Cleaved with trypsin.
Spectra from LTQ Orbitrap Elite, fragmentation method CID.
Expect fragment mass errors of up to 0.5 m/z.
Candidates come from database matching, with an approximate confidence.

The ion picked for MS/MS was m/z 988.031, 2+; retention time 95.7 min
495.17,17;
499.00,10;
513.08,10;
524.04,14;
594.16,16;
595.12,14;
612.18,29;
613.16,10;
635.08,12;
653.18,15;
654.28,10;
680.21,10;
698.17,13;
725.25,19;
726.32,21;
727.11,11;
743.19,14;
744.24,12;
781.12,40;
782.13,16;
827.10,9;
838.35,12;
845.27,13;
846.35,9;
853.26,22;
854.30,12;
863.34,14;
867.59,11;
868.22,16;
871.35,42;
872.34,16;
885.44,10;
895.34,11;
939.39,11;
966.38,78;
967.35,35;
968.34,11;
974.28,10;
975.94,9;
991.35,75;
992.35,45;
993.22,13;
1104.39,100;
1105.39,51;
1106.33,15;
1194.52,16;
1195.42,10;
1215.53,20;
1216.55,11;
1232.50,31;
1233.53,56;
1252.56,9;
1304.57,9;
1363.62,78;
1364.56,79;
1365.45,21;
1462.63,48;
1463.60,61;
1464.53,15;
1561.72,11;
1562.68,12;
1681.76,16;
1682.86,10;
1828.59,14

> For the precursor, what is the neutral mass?
1974.047 Da, found by subtracting 1.00728 from the m/z and multiplying the difference by 2.

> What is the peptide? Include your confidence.
LGATAVVMQLPIGAETEFK, 99%

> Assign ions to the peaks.
| m/z | ion |
|---|---|
| 495.17 | b6-H2O |
| 513.08 | b6 |
| 524.04 | y4 |
| 594.16 | b7-H2O |
| 612.18 | b7 |
| 613.16 | b7 isotope |
| 635.08 | y5-H2O |
| 653.18 | y5 |
| 725.25 | b8-H2O |
| 743.19 | b8 |
| 781.12 | y7 |
| 782.13 | y7 isotope |
| 853.26 | b9-H2O |
| 867.59 | y16²⁺ |
| 871.35 | b9 |
| 872.34 | b9 isotope |
| 966.38 | b10-H2O |
| 967.35 | b10-H2O isotope |
| 991.35 | y9 |
| 992.35 | y9 isotope |
| 1104.39 | y10 |
| 1105.39 | y10 isotope |
| 1194.52 | b12 |
| 1195.42 | b12 isotope |
| 1215.53 | y11-NH3 |
| 1216.55 | y11-NH3 isotope |
| 1232.50 | y11 |
| 1233.53 | b13-H2O |
| 1304.57 | b14-H2O |
| 1363.62 | y12 |
| 1364.56 | y12 isotope |
| 1462.63 | y13 |
| 1561.72 | y14 |
| 1562.68 | y14 isotope |
| 1681.76 | b17 |
| 1682.86 | b17 isotope |

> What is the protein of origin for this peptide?
Elongation factor G (fusA, B5ZYT2, Rhizobium leguminosarum), residues 160 to 178; the same sequence is also encoded elsewhere (other genes: 1).

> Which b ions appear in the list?
b6, b7, b8, b9, b12 and b17.

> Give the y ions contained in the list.
y4, y5, y7, y9, y10, y11, y12, y13, y14 and y16.

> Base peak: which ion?
The signal at m/z 1104.39 corresponds to y10, namely the last 10 residues (LPIGAETEFK), charge 1+.